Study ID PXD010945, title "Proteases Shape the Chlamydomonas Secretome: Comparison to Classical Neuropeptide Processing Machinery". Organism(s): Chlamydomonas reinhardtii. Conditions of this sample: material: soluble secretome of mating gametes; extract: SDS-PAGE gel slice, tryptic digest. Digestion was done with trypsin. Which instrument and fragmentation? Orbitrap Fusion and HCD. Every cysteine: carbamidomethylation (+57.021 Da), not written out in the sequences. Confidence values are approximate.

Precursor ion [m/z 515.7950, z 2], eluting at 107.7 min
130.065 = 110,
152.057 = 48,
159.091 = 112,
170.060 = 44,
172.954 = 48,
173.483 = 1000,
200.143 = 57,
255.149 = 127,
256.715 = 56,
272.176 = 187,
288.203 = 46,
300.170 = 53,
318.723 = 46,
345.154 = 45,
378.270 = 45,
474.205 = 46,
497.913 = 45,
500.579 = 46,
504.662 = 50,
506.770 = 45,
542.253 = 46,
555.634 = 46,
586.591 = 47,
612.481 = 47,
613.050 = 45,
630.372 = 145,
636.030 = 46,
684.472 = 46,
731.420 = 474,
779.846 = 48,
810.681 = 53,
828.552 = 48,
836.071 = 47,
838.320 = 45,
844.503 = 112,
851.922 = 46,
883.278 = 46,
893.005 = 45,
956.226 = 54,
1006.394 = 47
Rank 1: WLTGWVLR [0.99]
Mods: none | Formula: C51H75N13O10 | Mass error: -0.5 ppm | Explained intensity: 31% | Protein match: Uncharacterized protein (CHLRE_07g345500v5, A0A2K3DKY9) | Residues: 99-106 | Observed mass: 1029.575 Da | Order not shown by the fragments: G4-V6, L7-R8
Ions assigned:
130.065 = 110 (unassigned),
152.057 = 48 (unassigned),
159.091 = 112 (immonium W),
170.060 = 44 (unassigned),
172.954 = 48 (unassigned),
173.483 = 1000 (unassigned),
200.143 = 57 (unassigned),
255.149 = 127 (unassigned),
256.715 = 56 (unassigned),
272.176 = 187 (a2),
288.203 = 46 (y2),
300.170 = 53 (b2),
318.723 = 46 (unassigned),
345.154 = 45 (internal TGW),
378.270 = 45 (unassigned),
474.205 = 46 (unassigned),
497.913 = 45 (unassigned),
500.579 = 46 (unassigned),
504.662 = 50 (unassigned),
506.770 = 45 (unassigned),
542.253 = 46 (unassigned),
555.634 = 46 (unassigned),
586.591 = 47 (unassigned),
612.481 = 47 (unassigned),
613.050 = 45 (unassigned),
630.372 = 145 (y5),
636.030 = 46 (unassigned),
684.472 = 46 (unassigned),
731.420 = 474 (y6),
779.846 = 48 (unassigned),
810.681 = 53 (unassigned),
828.552 = 48 (unassigned),
836.071 = 47 (unassigned),
838.320 = 45 (unassigned),
844.503 = 112 (y7),
851.922 = 46 (unassigned),
883.278 = 46 (unassigned),
893.005 = 45 (unassigned),
956.226 = 54 (unassigned),
1006.394 = 47 (unassigned)